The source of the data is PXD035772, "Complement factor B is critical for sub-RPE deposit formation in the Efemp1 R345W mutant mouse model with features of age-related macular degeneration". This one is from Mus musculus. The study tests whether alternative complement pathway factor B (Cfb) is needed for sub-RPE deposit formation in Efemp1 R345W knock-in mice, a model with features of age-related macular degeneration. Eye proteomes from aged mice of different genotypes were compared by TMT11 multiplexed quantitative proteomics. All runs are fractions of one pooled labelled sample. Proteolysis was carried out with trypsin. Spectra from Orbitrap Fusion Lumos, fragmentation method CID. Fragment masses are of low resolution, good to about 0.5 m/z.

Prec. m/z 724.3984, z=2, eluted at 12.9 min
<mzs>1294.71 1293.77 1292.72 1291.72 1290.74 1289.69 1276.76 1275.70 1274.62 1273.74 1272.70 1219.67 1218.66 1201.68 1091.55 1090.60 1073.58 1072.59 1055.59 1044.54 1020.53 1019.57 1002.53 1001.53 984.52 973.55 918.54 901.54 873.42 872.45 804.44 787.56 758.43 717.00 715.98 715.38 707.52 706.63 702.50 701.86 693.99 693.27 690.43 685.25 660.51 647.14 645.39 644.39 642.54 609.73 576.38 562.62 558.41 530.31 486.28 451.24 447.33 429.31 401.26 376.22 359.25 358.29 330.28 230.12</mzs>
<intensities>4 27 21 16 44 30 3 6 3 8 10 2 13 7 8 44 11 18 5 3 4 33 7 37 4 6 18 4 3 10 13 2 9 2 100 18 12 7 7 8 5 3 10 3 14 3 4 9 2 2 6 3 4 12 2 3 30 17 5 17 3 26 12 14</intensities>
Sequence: [TMT6plex]-QATNNNEAK[TMT6plex] (firm)
Chemical formula: C54[13C]8H104N16[15N]2O21; Mass error: -0.7 ppm; Share of listed intensity explained: 49%; Source protein: Retinol dehydrogenase 10 (Rdh10, Q8VCH7); Position in protein: 330-338; Measured neutral mass: 1446.782 Da; Residues the ladder does not order: none
Peaks accounted for: {"a1": 330.28, "b1": 358.29, "y1": 376.22, "a2": 401.26, "b2": 429.31, "y2": 447.33, "b3": 530.31, "y3-H2O": 558.41, "y3": 576.38, "b4": 644.39, "b4 M+1": 645.39, "y4": 690.43, "precursor-H2O++": 715.38, "b5": 758.43, "y5": 804.44, "b6": 872.45, "b6 M+1": 873.42, "y6-NH3": 901.54, "y6": 918.54, "a7": 973.55, "b7-NH3": 984.52, "b7": 1001.53, "y7": 1019.57, "y7 M+1": 1020.53, "a8": 1044.54, "b8-NH3": 1055.59, "b8": 1072.59, "y8": 1090.60, "y8 M+1": 1091.55}